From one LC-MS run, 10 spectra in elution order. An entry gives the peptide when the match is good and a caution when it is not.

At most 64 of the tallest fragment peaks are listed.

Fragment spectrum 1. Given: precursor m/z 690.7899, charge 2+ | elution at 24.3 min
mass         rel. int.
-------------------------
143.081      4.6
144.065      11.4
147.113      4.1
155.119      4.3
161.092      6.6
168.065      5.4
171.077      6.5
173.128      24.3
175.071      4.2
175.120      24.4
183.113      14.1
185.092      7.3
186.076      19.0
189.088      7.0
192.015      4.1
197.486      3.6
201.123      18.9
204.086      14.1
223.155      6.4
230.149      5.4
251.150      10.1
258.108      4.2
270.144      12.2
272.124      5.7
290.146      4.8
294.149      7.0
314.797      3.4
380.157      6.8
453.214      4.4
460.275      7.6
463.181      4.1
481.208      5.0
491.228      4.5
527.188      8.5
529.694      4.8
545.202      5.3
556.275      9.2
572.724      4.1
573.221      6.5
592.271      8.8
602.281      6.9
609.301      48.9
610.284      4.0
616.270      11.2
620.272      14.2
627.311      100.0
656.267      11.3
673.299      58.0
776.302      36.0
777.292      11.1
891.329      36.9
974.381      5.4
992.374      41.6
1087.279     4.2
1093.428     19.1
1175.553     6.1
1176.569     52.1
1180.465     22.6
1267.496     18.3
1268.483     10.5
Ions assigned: 175.120 y(1) +R | 290.146 y(2) +D | 616.270 y(5) +N(-nh3)TQ | 776.302 y(6) +C(cam) | 891.329 y(7) +D | 992.374 y(8) +T | 1093.428 y(9) +T | 1180.465 y(10) +S | 1267.496 y(11) +S | 201.123 b(2) +LS | 183.113 b(2)-H2O | 270.144 b(3)-H2O | 173.128 a(2)
Interpretation: LSSTTDC(cam)N(-nh3)TQDR (50%); else LSSTTDC(cam)NTQ(-nh3)DR (25%)

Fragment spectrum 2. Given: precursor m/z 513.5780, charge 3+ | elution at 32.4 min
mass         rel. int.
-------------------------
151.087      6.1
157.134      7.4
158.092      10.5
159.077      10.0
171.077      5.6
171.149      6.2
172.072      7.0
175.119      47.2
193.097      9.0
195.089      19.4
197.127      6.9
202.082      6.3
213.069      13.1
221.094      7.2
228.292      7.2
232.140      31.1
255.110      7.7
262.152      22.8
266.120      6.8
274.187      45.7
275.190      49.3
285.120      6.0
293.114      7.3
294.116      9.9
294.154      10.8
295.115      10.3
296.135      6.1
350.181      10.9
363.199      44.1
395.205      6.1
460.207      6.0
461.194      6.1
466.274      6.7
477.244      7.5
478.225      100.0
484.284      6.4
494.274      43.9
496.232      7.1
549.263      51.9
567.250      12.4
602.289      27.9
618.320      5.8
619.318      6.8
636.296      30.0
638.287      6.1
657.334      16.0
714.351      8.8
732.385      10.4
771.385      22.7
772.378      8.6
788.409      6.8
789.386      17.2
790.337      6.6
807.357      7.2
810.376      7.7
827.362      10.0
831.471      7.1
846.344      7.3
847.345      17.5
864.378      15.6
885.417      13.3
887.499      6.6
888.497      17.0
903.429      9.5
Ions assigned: 175.119 y(1) +R | 363.199 y(3) +ST | 478.225 y(4) +D | 549.263 y(5) +A | 636.296 y(6) +S | 807.357 y(8) +GN | 864.378 y(9) +G | 789.386 b(7) | 395.205 b(7)^2 | 903.429 b(8) +N | 158.092 y(1)-NH3 | 460.207 y(4)-H2O | 461.194 y(4)-NH3 | 790.337 y(8)-NH3 | 847.345 y(9)-NH3 | 296.135 b(2)-H2O | 494.274 b(4)-H2O | 657.334 b(5)-H2O | 714.351 b(6)-H2O | 771.385 b(7)-H2O | 885.417 b(8)-H2O | 159.077 int(SA) | 172.072 int(GN) | 193.097 int(YG-CO) | 202.082 int(NS) | 221.094 int(YG)
Interpretation: (ac)-DRVVYGGNSADSTR (80%)

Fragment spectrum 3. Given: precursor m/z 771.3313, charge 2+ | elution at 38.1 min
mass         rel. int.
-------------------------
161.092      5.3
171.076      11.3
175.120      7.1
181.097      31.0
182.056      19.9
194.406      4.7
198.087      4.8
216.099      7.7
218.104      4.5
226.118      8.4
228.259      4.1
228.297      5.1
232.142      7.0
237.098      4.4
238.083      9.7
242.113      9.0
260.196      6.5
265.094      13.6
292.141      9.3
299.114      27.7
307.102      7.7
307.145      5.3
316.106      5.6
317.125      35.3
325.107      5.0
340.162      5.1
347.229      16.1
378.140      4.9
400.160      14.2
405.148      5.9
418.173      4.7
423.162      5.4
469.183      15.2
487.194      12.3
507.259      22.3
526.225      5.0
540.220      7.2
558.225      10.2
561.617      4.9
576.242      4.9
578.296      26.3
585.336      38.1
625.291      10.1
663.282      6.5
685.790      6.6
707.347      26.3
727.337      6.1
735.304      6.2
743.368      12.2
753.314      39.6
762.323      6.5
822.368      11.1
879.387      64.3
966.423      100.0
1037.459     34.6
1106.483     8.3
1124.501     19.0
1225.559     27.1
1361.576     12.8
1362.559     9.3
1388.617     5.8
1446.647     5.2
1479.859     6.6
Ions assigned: 260.196 y(2) +LK | 347.229 y(3) +S | 507.259 y(4) +C(cam) | 578.296 y(5) +A | 707.347 y(6) +E | 822.368 y(7) +D | 879.387 y(8) +G | 966.423 y(9) +S | 1037.459 y(10) +A | 1124.501 y(11) +S | 1225.559 y(12) +T | 317.125 b(2) +YH(ox) | 418.173 b(3) +T | 576.242 b(5) +SA | 663.282 b(6) +S | 1106.483 y(11)-H2O | 1361.576 y(13)-NH3 | 299.114 b(2)-H2O | 400.160 b(3)-H2O | 487.194 b(4)-H2O | 558.225 b(5)-H2O | 762.323 precursor-H2O^2 | 198.087 int(ASG-H2O) | 216.099 int(ASG)
Interpretation: YH(ox)TSASGDEAC(cam)SLK (75%)

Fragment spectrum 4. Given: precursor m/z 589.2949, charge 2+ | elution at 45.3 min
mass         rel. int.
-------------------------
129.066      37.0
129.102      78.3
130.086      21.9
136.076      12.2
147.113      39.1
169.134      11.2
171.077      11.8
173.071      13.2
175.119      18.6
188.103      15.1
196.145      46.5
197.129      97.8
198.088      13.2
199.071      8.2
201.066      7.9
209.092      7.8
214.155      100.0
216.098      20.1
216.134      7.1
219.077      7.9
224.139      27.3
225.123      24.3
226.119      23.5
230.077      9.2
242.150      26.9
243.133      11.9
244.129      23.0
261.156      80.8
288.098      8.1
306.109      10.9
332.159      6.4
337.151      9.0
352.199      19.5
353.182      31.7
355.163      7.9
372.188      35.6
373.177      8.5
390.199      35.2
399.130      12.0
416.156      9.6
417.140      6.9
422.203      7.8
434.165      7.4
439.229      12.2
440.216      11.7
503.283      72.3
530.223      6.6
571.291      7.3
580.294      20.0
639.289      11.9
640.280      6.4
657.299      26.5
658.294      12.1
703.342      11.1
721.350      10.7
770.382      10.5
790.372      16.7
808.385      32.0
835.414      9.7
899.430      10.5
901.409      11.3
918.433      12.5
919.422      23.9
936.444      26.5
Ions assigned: 147.113 y(1) +K | 261.156 y(2) +N | 390.199 y(3) +E | 503.283 y(4) +I | 721.350 y(5) +W(diox) | 808.385 y(6) +S | 936.444 y(7) +Q | 242.150 b(2) +QI | 129.102 y(1)-H2O | 130.086 y(1)-NH3 | 244.129 y(2)-NH3 | 372.188 y(3)-H2O | 703.342 y(5)-H2O | 790.372 y(6)-H2O | 918.433 y(7)-H2O | 919.422 y(7)-NH3 | 224.139 b(2)-H2O | 225.123 b(2)-NH3 | 352.199 b(3)-H2O | 353.182 b(3)-NH3 | 439.229 b(4)-H2O | 440.216 b(4)-NH3 | 657.299 b(5)-H2O | 770.382 b(6)-H2O | 899.430 b(7)-H2O | 214.155 a(2) | 580.294 precursor-H2O^2 | 188.103 int(QS-CO) | 198.088 int(QS-H2O) | 216.098 int(QS) | 243.133 int(IE) | 288.098 int(SW(diox)-H2O) | 306.109 int(SW(diox)) | 332.159 int(W(diox)I) | 416.156 int(QSW(diox)-H2O) | 434.165 int(QSW(diox))
Interpretation: QIQSW(diox)IENK (90%)
Share of listed intensity explained: 68%

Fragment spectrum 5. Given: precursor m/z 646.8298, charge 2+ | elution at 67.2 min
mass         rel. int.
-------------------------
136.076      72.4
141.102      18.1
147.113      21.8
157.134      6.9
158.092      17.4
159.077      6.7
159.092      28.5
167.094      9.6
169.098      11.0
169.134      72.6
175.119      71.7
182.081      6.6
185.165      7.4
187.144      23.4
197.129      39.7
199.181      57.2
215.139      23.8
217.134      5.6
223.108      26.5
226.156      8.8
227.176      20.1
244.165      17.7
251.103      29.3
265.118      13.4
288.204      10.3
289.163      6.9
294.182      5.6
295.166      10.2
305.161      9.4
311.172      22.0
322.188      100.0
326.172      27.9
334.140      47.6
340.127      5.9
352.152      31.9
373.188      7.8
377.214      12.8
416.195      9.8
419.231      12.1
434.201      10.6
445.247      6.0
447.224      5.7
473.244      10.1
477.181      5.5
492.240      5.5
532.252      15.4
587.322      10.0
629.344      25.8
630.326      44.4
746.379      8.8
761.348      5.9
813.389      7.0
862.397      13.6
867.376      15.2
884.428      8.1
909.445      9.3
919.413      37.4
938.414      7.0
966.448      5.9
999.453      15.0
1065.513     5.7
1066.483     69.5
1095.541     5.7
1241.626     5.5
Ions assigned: 175.119 y(1) +R | 377.214 y(3) +TT | 492.240 y(4) +D | 761.348 y(7) +N(-nh3)TA | 862.397 y(8) +T | 919.413 y(9) +G | 1066.483 y(10) +F | 227.176 b(2) +II | 158.092 y(1)-NH3 | 199.181 a(2) | 419.231 int(IFGT)
Interpretation: IIFGTN(-nh3)TADTTR (70%)

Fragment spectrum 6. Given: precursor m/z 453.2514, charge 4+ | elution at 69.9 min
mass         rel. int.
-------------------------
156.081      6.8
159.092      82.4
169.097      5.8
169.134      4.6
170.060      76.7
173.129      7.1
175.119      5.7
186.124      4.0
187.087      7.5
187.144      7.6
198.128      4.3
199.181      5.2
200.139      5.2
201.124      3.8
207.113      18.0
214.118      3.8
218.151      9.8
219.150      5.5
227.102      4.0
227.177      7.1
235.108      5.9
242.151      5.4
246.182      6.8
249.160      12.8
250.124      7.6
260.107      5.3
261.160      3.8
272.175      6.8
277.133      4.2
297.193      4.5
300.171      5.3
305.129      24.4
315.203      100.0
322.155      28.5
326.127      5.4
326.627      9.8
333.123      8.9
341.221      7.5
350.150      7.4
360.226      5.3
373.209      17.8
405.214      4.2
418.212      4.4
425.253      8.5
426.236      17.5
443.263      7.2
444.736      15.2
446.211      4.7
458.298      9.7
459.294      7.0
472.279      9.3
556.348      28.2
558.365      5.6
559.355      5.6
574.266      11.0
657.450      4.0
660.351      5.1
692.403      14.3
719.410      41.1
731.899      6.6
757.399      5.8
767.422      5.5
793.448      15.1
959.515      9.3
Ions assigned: 246.182 y(2) +VK | 360.226 y(3) +N | 459.294 y(4) +V | 558.365 y(5) +V | 559.355 y(9)^2 | 731.899 y(12)^2 +DDD | 767.422 y(13)^2 +A | 418.212 b(10)^3 | 249.160 a(2)
Interpretation: IYADDDKFK(cam)VVVNVK (20%); else IYADDDK(cam)FKVVVNVK (15%)

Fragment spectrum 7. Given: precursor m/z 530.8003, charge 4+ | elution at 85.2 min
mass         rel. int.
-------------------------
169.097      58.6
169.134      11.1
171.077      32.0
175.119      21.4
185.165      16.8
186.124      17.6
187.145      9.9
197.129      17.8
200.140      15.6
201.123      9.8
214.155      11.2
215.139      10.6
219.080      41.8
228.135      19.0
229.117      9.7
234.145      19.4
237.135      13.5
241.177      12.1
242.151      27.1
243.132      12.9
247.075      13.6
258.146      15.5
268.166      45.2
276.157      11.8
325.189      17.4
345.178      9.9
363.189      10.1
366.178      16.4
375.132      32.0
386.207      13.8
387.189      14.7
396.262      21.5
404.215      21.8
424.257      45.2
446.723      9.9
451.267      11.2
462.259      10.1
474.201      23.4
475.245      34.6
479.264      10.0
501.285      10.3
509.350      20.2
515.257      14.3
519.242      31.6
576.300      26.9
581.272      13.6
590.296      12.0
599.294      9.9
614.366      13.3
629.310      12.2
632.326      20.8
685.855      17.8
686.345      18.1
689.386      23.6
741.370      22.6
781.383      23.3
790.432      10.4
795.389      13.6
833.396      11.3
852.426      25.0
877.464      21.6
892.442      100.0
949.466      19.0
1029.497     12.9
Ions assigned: 276.157 y(2) +EK | 404.215 y(3) +Q | 519.242 y(4) +N(deam) | 632.326 y(5) +L | 795.389 y(6) +Y | 892.442 y(7) +P | 446.723 y(7)^2 | 1029.497 y(8) +H | 515.257 y(8)^2 | 629.310 y(10)^2 +EV | 685.855 y(11)^2 +I | 509.350 b(5) | 258.146 y(2)-H2O | 386.207 y(3)-H2O | 387.189 y(3)-NH3 | 741.370 y(12)-NH3^2 | 197.129 b(4)-NH3^2 | 268.166 int(PAV) | 366.178 int(EVH) | 396.262 int(KPAV) | 479.264 int(IEVH)
Interpretation: IKPAVLQIEVHPYLN(deam)QEK (99%)
Share of listed intensity explained: 36%

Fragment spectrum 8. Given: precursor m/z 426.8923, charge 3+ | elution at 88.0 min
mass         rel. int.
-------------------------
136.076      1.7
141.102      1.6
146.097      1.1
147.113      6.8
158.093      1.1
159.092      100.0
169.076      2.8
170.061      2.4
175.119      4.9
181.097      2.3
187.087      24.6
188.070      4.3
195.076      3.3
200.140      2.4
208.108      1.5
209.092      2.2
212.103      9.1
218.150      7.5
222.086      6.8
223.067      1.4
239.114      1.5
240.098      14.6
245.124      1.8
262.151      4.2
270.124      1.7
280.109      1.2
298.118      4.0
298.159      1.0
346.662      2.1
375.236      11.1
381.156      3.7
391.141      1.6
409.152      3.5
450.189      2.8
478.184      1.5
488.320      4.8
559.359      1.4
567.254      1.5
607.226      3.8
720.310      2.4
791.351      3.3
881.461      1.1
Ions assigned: 175.119 y(1) +R | 262.151 y(2) +S | 375.236 y(3) +L | 488.320 y(4) +I | 559.359 y(5) +A | 478.184 b(4) | 607.226 b(5) +E | 720.310 b(6) +L | 791.351 b(7) +A | 158.093 y(1)-NH3 | 245.124 y(2)-NH3 | 450.189 a(4) | 159.092 imm. W
Interpretation: GN(-nh3)WHELAILSR (70%)

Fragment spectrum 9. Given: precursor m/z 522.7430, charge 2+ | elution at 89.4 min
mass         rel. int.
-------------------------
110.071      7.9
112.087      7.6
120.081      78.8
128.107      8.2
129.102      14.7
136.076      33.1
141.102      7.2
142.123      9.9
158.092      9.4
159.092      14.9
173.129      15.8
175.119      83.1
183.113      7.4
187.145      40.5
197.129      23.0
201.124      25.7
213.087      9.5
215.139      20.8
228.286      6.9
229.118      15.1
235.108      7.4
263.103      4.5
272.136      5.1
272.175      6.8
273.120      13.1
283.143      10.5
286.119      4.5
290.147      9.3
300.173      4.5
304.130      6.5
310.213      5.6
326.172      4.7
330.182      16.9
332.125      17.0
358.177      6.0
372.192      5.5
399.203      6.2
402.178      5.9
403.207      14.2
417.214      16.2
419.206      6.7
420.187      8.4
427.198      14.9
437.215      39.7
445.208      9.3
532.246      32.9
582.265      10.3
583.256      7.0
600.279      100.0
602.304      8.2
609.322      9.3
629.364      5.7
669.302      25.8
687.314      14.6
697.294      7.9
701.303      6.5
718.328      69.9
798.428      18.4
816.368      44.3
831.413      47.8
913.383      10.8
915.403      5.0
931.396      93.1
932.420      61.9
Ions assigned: 175.119 y(1) +R | 290.147 y(2) +D | 437.215 y(3) +F | 600.279 y(4) +Y | 669.302 y(5) +S(-h2o) | 816.368 y(6) +F | 931.396 y(7) +D | 229.118 b(2) +ID | 445.208 b(4) +FS(-h2o) | 158.092 y(1)-NH3 | 272.136 y(2)-H2O | 273.120 y(2)-NH3 | 419.206 y(3)-H2O | 420.187 y(3)-NH3 | 582.265 y(4)-H2O | 583.256 y(4)-NH3 | 913.383 y(7)-H2O | 358.177 b(3)-H2O | 427.198 b(4)-H2O | 201.124 a(2) | 417.214 a(4) | 235.108 int(DF-CO) | 263.103 int(DF) | 332.125 int(DFS(-h2o)) | 112.087 imm. R-NH3 | 120.081 imm. F | 136.076 imm. Y
Interpretation: IDFS(-h2o)YFDR (80%)

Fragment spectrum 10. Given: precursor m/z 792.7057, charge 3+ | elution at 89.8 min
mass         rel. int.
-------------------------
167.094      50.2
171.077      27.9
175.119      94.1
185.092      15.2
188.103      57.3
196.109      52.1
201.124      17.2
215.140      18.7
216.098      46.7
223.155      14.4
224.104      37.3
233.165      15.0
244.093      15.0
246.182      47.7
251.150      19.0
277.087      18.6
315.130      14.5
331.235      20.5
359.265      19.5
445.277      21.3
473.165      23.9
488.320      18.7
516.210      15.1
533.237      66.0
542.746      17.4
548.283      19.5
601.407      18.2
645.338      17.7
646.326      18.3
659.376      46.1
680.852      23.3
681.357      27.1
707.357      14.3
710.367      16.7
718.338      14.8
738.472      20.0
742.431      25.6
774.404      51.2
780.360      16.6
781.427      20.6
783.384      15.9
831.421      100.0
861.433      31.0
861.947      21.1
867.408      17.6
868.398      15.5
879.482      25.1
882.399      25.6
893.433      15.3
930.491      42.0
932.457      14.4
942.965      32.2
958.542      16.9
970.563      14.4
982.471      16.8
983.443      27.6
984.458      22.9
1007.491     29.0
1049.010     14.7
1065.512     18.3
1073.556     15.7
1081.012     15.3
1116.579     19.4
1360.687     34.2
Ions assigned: none
Interpretation: unidentified

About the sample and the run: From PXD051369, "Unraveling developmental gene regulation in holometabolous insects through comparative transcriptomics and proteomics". organism=Bombyx mori. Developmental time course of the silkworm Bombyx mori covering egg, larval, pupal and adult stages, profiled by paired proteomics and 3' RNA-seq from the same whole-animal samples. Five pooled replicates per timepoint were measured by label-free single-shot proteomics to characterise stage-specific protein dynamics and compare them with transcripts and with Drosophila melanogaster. Sample conditions: material: whole animal; time: egg, freshly laid (white); stage: egg. The digest was prepared with trypsin. MS/MS on Orbitrap Exploris 480, fragmentation by HCD.